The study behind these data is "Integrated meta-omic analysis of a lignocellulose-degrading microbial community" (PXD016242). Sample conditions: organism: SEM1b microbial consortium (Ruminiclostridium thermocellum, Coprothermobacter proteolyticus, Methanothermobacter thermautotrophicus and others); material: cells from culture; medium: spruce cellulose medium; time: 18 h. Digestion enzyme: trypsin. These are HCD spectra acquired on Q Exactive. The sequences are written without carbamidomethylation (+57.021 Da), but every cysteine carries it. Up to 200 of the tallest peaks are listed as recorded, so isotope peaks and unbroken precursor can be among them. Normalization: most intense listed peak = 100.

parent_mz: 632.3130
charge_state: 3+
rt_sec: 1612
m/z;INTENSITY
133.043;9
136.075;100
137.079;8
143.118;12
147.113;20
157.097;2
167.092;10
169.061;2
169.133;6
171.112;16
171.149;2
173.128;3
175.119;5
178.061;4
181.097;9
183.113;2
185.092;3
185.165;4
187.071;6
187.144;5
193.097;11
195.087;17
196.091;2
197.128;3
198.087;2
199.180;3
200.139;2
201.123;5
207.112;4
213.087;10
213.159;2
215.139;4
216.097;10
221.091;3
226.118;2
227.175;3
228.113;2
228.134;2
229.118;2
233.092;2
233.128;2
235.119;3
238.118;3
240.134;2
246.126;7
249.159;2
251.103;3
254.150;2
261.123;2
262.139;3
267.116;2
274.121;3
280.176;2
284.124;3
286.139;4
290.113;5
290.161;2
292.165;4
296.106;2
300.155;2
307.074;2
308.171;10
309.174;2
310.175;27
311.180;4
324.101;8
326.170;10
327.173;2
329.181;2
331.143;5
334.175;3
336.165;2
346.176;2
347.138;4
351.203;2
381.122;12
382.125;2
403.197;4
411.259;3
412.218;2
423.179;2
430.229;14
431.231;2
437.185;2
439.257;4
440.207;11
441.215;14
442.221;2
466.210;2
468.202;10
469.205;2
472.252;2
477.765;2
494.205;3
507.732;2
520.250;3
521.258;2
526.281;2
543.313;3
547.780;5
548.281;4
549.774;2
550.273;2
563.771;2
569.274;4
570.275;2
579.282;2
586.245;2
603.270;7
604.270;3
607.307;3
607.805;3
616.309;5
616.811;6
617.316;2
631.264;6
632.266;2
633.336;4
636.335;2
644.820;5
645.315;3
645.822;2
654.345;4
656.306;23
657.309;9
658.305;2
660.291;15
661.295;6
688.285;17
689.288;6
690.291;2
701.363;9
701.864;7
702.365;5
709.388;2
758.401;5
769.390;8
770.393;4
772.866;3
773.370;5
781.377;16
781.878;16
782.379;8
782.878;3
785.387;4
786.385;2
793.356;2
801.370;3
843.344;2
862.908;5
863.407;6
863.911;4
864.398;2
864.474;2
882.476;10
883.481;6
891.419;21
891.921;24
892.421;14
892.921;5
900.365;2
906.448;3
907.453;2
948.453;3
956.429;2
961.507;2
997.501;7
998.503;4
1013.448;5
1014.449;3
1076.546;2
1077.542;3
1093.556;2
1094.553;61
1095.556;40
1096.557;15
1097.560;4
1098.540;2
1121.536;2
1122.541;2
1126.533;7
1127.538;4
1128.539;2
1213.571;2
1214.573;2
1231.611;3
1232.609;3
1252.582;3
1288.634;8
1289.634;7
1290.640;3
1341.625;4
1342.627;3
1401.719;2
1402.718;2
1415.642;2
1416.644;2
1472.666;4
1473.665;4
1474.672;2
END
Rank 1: LGYCLGHPDLISQMYK (prob. 0.99)
Formula: C85H131N21O24S2 | Monoisotopic mass: 1893.9117 Da | Mass error: +2.9 ppm | Explained intensity: 73% | Backbone bonds with an ion: 15 of 15 | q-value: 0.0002 | Source protein: Aminotransferase (Cthe_0363, A3DCC2) | Taxon: Acetivibrio thermocellus | Precursor neutral mass: 1893.917 Da | Residues the ladder does not order: none
Fragment annotation:
m/z 133.043: imm(C(cam))
m/z 136.075: imm(Y)
m/z 137.079: imm(Y) 13C
m/z 143.118: a2
m/z 147.113: y1
m/z 167.092: int. GH-28
m/z 171.112: b2
m/z 173.128: int. IS-28
m/z 183.113: int. IS-18
m/z 185.092: int. PD-28
m/z 193.097: int. GY-28
m/z 195.087: int. GH
m/z 196.091: int. GH 13C
m/z 198.087: int. SQ-18
m/z 199.180: int. LI-28
m/z 201.123: int. IS
m/z 213.087: int. PD
m/z 216.097: int. SQ
m/z 221.091: int. GY
m/z 227.175: int. LI
m/z 229.118: int. DL
m/z 235.119: int. HP
m/z 246.126: int. CL-28
m/z 274.121: int. CL
m/z 292.165: y2-18
m/z 296.106: int. YC-28
m/z 308.171: int. LGH
m/z 309.174: int. LGH 13C
m/z 310.175: y2
m/z 311.180: y2 13C
m/z 324.101: int. YC
m/z 326.170: int. PDL
m/z 327.173: int. PDL 13C
m/z 329.181: int. ISQ
m/z 331.143: int. CLG
m/z 334.175: b3
m/z 347.138: int. SQM
m/z 381.122: int. GYC
m/z 382.125: int. GYC 13C
m/z 437.185: int. YCL
m/z 439.257: int. PDLI
m/z 441.215: y3
m/z 442.221: y3 13C
m/z 466.210: a4
m/z 468.202: int. CLGH
m/z 469.205: int. CLGH 13C
m/z 494.205: b4
m/z 547.780: y9(2+)
m/z 548.281: y9(2+) 13C
m/z 563.771: b10(2+)
m/z 569.274: y4
m/z 570.275: y4 13C
m/z 607.307: y10-18(2+)
m/z 607.805: y10-18(2+) 13C
m/z 616.309: y10(2+)
m/z 616.811: y10(2+) 13C
m/z 617.316: y10(2+) 13C2
m/z 644.820: y11(2+)
m/z 654.345: int. PDLISQ
m/z 656.306: y5
m/z 657.309: y5 13C
m/z 701.363: y12(2+)
m/z 701.864: y12(2+) 13C
m/z 702.365: y12(2+) 13C2
m/z 769.390: y6
m/z 770.393: y6 13C
m/z 772.866: y13-17(2+)
m/z 773.370: a7
m/z 781.377: y13(2+)
m/z 781.878: y13(2+) 13C
m/z 782.379: y13(2+) 13C2
m/z 782.878: y13(2+) 13C3
m/z 801.370: b7
m/z 862.908: y14(2+)
m/z 863.407: y14(2+) 13C
m/z 863.911: y14(2+) 13C2
m/z 882.476: y7
m/z 883.481: y7 13C
m/z 891.419: y15(2+)
m/z 891.921: y15(2+) 13C
m/z 892.421: y15(2+) 13C2
m/z 892.921: y15(2+) 13C3
m/z 997.501: y8
m/z 998.503: y8 13C
m/z 1013.448: b9
m/z 1014.449: b9 13C
m/z 1076.546: y9-18
m/z 1077.542: y9-18 13C
m/z 1094.553: y9
m/z 1095.556: y9 13C
m/z 1096.557: y9 13C2
m/z 1097.560: y9 13C3
m/z 1098.540: a10
m/z 1126.533: b10
m/z 1127.538: b10 13C
m/z 1128.539: b10 13C2
m/z 1231.611: y10
m/z 1232.609: y10 13C
m/z 1288.634: y11
m/z 1289.634: y11 13C
m/z 1290.640: y11 13C2
m/z 1401.719: y12
m/z 1402.718: y12 13C